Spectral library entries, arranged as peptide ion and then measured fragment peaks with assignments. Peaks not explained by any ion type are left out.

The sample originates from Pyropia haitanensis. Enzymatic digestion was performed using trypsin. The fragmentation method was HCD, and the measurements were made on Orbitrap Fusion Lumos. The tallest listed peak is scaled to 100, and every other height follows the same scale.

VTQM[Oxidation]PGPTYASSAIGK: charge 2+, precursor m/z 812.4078
147.114=3 [y1]|173.129=3 [a2]|183.112=5 [b2-H2O]|201.122=2 [b2]|204.134=13 [y2]|230.113=6 [TQ internal]|245.094=3 [M[Oxidation]P internal]|276.101=12 [QM[Oxidation] internal]|311.172=24 [b3-H2O]|317.219=6 [y3]|
329.182=17 [b3]|353.185=3 [PGPT internal]|377.149=5 [TQM[Oxidation] internal]|388.254=3 [y4]|412.218=3 [b4-CH4SO]|458.206=4 [b4-H2O]|476.220=17 [b4]|562.322=8 [y6]|574.802=8 [y12 2+]|616.324=5 [y7-NH3]|
633.359=7 [y7]|703.338=4 [y14-H2O 2+]|780.409=9 [precursor-CH4SO 2+]|994.524=17 [y10]|1051.544=10 [y11]|1130.594=6 [y12-H2O]|1148.601=100 [y12]|1231.638=6 [y13-CH4SO]|1295.634=6 [y13]
P(correct): 0.99

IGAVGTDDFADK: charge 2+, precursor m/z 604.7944
120.080=76 [Imm-F]|130.086=4 [y1-NH3]|143.118=38 [a2]|147.112=7 [y1]|171.112=92 [b2]|228.134=40 [GAV internal]|242.150=41 [b3]|262.141=7 [y2]|333.179=10 [y3]|462.241=5 [y4-H2O]|
480.244=13 [y4]|710.288=9 [y6]|868.372=100 [y8]|967.446=22 [y9]|1095.500=40 [y11]
P(correct): 0.99

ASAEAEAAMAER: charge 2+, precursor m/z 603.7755
131.079=9 [a2]|141.064=10 [b2-H2O]|159.077=18 [b2]|173.093=12 [AE-CO internal]|175.119=22 [y1]|201.087=24 [AE internal]|212.102=29 [b3-H2O]|506.237=21 [y4]|577.274=23 [y5]|648.321=63 [y6]|
777.366=77 [y7]|848.399=100 [y8]|977.441=49 [y9]|1048.472=23 [y10]
P(correct): 0.99